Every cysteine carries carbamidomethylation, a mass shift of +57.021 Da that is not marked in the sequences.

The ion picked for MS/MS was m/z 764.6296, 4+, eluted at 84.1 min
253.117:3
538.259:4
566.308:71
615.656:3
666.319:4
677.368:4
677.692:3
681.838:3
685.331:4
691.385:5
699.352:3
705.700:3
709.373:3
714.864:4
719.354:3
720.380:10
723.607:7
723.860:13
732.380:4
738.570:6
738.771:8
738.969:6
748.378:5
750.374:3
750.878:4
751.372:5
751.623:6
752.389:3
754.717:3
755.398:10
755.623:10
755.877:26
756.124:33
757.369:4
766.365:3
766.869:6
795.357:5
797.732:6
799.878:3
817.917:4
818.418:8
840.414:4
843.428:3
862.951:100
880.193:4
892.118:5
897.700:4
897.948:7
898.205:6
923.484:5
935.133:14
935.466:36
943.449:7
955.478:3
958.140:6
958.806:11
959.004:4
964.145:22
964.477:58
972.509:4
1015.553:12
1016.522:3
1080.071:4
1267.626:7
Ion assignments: 253.117 y2; 538.259 y4; 666.319 y5; 795.357 y6; 799.878 y13++; 615.656 b16+++; 972.509 b17++; 677.692 b18+++; 892.118 b23+++; 935.133 b24+++; 964.145 b25+++; 720.380 b13-H2O++; 935.466 b24+++ isotope; 964.477 b25+++ isotope
Leading candidate: IIAMKEALETDELMQKVSTEEQRESF
Estimated probability: 0.90
Competing matches: none found
Molecular formula: C130H215N33O47S2
Precursor error: +0.1 ppm
Bond coverage: 10 of 25
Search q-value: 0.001
Protein: Uncharacterized protein (CHLRE_10g439900v5, A0A2K3DAF7)
Location: 765-790

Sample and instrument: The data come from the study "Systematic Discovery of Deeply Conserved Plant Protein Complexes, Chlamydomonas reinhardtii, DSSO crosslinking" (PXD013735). Material from Chlamydomonas reinhardtii was analysed. Experimental condition: run type: fraction series; strain: UTEX 90; material: whole-cell native extract; treatment: DSSO crosslinking (0.5 mM, 1 hour); extract: size exclusion chromatography fraction of native extract; fraction: SEC fraction 15. Digested with chymotrypsin. The spectra come from Orbitrap Fusion Lumos, and fragmentation was by CID.